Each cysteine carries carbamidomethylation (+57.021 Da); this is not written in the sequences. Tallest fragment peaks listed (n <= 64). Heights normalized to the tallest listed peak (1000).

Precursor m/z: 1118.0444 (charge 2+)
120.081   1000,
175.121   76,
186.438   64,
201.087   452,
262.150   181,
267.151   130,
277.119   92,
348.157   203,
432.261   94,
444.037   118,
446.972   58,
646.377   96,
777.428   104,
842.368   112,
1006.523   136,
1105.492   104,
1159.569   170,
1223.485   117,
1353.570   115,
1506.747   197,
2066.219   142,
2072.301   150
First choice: AEFFSFGTNDLTQMTLGISR (confidence 45%); or AEFFSFGTNDLTQMTIGISR (confidence 45%)
Neutral mass: 2234.074 Da
Fragment assignments under the best match: Imm-F (120.08), y1 (175.12), b2 (201.09), y2 (262.15), int. EF (277.12), b3 (348.16), y4 (432.26), y6 (646.38), y7 (777.43), y9 (1006.52), y14 (1506.75)

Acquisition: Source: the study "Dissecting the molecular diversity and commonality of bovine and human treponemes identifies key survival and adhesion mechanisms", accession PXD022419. Recorded for this sample: material: cell pellet. Protease used: trypsin. The instrument was Q Exactive.